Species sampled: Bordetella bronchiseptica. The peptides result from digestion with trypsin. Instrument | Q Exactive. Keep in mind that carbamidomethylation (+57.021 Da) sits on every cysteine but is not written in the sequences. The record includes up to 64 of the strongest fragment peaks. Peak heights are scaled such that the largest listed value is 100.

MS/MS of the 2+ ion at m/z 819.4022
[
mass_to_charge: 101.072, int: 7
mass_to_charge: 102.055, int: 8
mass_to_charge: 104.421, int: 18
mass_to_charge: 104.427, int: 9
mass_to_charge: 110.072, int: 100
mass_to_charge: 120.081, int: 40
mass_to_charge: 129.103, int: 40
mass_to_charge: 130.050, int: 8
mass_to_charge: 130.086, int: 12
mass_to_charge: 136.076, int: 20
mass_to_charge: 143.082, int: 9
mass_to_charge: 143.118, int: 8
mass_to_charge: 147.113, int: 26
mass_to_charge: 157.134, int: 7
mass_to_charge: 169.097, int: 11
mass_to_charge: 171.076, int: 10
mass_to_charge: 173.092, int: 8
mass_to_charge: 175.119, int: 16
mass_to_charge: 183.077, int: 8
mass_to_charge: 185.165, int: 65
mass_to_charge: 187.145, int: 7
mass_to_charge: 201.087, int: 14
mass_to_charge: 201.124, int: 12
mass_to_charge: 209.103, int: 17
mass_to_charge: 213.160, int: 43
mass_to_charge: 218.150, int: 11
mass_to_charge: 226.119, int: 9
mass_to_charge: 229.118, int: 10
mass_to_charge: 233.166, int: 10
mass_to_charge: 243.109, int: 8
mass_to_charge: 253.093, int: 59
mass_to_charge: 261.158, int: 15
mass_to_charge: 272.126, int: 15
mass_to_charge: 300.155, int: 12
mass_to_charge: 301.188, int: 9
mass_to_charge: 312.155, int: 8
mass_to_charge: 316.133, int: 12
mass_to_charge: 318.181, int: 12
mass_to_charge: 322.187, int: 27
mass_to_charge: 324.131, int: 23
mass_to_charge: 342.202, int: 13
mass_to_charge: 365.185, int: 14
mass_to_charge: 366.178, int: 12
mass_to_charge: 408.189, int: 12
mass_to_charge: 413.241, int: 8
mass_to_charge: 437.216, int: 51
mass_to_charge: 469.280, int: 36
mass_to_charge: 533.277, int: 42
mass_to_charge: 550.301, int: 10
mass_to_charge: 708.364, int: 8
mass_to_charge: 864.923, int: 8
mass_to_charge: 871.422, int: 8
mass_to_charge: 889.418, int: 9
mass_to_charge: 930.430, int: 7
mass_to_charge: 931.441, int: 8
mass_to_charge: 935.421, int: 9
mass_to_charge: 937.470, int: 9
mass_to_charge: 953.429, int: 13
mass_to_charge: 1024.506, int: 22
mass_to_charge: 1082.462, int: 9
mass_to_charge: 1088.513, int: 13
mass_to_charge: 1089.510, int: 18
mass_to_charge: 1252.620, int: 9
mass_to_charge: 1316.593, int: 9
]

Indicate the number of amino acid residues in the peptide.
15 residues in total.

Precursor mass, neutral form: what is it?
By the relation M = (m/z − 1.00728) × 2, M is 1636.790 Da.

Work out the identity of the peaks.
{"147.113": "y1", "218.150": "y2", "365.185": "y3", "533.277": "y5", "930.430": "y8", "1088.513": "y10", "1316.593": "y12", "322.187": "b3", "437.216": "b4", "550.301": "b5", "708.364": "b7", "871.422": "b8", "129.103": "y1-H2O", "130.086": "y1-NH3", "201.124": "y2-NH3", "301.188": "y3-CH4SO", "469.280": "y5-CH4SO", "1024.506": "y10-CH4SO", "1252.620": "y12-CH4SO", "157.134": "a2", "316.133": "PAM[Oxidation] internal", "324.131": "AHD internal", "366.178": "HDI internal", "110.072": "imm. H", "120.081": "imm. F", "136.076": "imm. Y", "931.441": "y8 13C"}

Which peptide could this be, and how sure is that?
  IAHDISAYSFPAM[Oxidation]AK: 99%
Likely co-fragmented peptide: LVEAAAESSEELM[Oxidation]NK/2 at m/z 818.89, with b2 213.160, y2 261.158, b3 342.202, y3 408.189, b4 413.241, y8 953.429, y9 1082.462